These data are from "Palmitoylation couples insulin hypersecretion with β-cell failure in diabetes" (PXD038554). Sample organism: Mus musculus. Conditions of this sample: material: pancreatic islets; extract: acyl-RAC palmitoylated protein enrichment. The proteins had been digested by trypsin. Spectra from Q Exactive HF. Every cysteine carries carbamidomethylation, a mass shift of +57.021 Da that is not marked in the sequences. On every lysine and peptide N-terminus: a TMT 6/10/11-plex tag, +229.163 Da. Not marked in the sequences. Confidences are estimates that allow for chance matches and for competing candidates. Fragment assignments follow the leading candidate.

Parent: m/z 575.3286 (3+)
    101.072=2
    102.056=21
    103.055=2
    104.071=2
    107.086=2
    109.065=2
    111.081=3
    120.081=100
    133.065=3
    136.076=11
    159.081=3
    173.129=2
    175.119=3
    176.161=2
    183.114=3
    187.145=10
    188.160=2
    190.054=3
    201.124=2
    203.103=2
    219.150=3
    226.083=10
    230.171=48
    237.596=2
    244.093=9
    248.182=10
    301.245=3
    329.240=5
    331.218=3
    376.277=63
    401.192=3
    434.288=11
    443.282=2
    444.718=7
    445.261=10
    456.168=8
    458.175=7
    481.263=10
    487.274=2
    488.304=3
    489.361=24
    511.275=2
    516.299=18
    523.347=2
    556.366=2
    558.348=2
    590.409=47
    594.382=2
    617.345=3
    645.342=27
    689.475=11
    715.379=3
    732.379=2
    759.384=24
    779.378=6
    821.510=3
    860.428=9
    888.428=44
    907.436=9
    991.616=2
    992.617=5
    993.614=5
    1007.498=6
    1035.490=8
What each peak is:
376.277  y1
489.361  y2
590.409  y3
689.475  y4
331.218  b1
445.261  b2
516.299  b3
645.342  b4
759.384  b5
888.428  b6
1035.490  b7
488.304  a3
617.345  a4
860.428  a6
1007.498  a7
173.129  VT-CO internal
183.114  VT-H2O internal
201.124  VT internal
226.083  EN-H2O internal
244.093  EN internal
102.056  imm E
120.081  imm F
230.171  intact tag
Peptide: TNAENEFVTIK (confidence 99%)
Elemental formula: C71[13C]8H128N16[15N]2O24
Monoisotopic mass: 1722.9558 Da
Explained intensity: 74%
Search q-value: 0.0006
Neutral mass: 1722.964 Da